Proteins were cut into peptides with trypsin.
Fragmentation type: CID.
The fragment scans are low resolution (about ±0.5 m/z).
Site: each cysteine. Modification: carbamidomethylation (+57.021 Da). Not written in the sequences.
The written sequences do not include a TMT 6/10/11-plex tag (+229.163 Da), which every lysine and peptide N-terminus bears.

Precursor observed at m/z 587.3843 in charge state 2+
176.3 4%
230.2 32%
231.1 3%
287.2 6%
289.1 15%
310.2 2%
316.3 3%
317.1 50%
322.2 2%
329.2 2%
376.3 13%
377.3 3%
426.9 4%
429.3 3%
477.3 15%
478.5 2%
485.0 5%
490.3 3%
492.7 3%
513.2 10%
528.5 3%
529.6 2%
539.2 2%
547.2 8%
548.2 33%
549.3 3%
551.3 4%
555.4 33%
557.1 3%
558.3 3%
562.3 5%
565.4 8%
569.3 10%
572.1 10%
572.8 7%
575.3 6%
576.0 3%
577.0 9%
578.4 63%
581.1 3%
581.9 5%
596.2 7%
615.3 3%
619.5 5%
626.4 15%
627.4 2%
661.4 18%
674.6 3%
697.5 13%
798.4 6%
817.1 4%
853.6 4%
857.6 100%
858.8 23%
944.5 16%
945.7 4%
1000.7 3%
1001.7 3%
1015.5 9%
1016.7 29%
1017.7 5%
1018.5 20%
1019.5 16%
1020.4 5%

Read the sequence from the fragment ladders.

In neutral form, the 2+ precursor at m/z 587.3843 has a mass of 1172.754 Da.

In the y series, reading runs from the C-terminus and begins at water plus a proton (19.018):
y1 376.3: +357.3 = K(+229.16)
y2 477.3: +101.0 = T
y3 548.2: +70.9 = A
y4 661.4: +113.2 = L/I
y6 857.6: +196.2 = a gap, perhaps P + V
What is left from the last y ion to MH+: 316.2 = S with the terminal +229.16

b ladder as read from the N-terminus, with a proton (1.007) as the base:
b1 317.1: +316.1 = S with the terminal +229.16
b3 513.2: +196.1 = a gap, perhaps P + V
b4 626.4: +113.2 = L/I
b5 697.5: +71.1 = A
b6 798.4: +100.9 = T
Difference between MH+ less water and the last b ion: 357.4 = K(+229.16)

Reading, N- to C-terminus: S<196.1>LATK (unresolved stretches are given as masses). I and L are not distinguished.

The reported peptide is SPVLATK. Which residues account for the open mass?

The gap of 196.1 is PV, calculated 196.121.
Whole peptide: calculated 1172.753 Da, measured 1172.754.

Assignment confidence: 90%
Ion assignments:
mz,ion
857.6,y6
578.4,p-H2O++
317.1,b1
548.2,y3
858.8,y6 isotope
661.4,y4
626.4,b4
477.3,y2
289.1,a1
697.5,b5
376.3,y1
513.2,b3
798.4,b6
377.3,y1 isotope
429.3,y6++
549.3,y3 isotope
627.4,b4 isotope